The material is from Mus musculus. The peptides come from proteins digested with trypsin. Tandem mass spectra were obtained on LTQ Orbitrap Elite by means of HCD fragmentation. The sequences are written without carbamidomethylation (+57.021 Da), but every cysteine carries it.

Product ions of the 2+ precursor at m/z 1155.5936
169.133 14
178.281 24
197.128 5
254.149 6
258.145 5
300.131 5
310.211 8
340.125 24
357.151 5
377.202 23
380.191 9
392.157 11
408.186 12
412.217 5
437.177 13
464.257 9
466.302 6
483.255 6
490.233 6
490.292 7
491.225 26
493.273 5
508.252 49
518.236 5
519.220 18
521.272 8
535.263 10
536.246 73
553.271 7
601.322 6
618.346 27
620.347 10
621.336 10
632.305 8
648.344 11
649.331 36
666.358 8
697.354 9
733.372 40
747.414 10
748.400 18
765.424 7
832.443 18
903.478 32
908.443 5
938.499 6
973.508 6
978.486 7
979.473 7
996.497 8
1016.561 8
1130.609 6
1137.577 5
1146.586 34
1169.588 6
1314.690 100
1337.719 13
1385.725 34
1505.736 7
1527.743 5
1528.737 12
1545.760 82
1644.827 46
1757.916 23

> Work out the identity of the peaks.
y3+	377.202
y4+	490.292
y5+	618.346
y6+	733.372
y7+	832.443
y8+	903.478
y9+	1016.561
y10+	1130.609
y12+	1314.690
y13+	1385.725
y14+	1545.760
y15+	1644.827
y16+	1757.916
b3+	300.131
b4+	357.151
b6+	553.271
b7+	666.358
b8+	765.424
b10+	996.497
y2-H2O+	258.145
y5-NH3+	601.322
y14-H2O+	1527.743
y14-NH3+	1528.737
b4-NH3+	340.125
b5-NH3+	437.177
b6-H2O+	535.263
b6-NH3+	536.246
b7-H2O+	648.344
b7-NH3+	649.331
b8-H2O+	747.414
b8-NH3+	748.400
b10-H2O+	978.486
b10-NH3+	979.473
parent-H2O++	1146.586
PV-CO internal	169.133
PV internal	197.128
GPV internal	254.149
PVL internal	310.211
PSNI internal	412.217
PSNIA internal	483.255

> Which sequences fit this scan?
QGNGPVLVCAPSNIAVDQLTEK (99%)

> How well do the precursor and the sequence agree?
The calculated m/z is 1155.5915, so the error is +1.8 ppm.